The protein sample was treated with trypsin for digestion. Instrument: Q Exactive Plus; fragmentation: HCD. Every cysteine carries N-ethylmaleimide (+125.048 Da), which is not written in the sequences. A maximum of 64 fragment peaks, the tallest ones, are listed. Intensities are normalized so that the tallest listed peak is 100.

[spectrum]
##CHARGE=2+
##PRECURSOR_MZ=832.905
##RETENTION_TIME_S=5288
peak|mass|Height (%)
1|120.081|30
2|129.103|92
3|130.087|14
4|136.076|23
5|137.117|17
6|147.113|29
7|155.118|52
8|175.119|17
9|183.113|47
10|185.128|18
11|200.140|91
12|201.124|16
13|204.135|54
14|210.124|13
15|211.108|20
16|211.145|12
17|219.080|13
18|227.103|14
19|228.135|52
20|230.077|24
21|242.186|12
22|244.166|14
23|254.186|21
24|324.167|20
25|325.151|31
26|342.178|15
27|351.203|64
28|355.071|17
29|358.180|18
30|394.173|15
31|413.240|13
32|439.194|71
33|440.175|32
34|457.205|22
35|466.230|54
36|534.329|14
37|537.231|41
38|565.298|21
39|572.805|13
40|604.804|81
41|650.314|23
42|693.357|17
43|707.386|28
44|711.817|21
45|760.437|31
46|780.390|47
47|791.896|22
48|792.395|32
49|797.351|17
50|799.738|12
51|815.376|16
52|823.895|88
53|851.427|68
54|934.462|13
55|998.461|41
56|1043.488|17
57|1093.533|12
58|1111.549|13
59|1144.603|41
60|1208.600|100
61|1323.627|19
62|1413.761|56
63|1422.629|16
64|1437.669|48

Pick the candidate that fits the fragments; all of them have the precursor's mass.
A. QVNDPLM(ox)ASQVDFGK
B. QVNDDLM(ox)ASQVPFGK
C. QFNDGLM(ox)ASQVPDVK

The peptide is QVNDPLM(ox)ASQVDFGK (A). Matched b and y ion counts: 17 for A, 10 for B and 1 for C.

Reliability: 0.99
Assigned peaks: [(120.081, "F immonium"), (129.103, "y1-18"), (130.087, "y1-17"), (147.113, "y1"), (200.140, "a2"), (204.135, "y2"), (210.124, "b2-18"), (211.108, "b2-17"), (211.145, "internal PL"), (219.080, "internal M(ox)A"), (228.135, "b2"), (230.077, "internal ND"), (324.167, "b3-18"), (325.151, "b3-17"), (342.178, "b3"), (351.203, "y3"), (358.180, "internal PLM(ox)"), (439.194, "b4-18"), (440.175, "b4-17"), (457.205, "b4"), (466.230, "y4"), (537.231, "b5-17"), (565.298, "y5"), (572.805, "y11-64^2"), (604.804, "y11^2"), (650.314, "b6-17"), (693.357, "y6"), (780.390, "y7"), (797.351, "b7-17"), (823.895, "p-18^2"), (851.427, "y8"), (934.462, "y9-64"), (998.461, "y9"), (1093.533, "y10-18"), (1111.549, "y10"), (1144.603, "y11-64"), (1208.600, "y11"), (1323.627, "y12"), (1437.669, "y13")]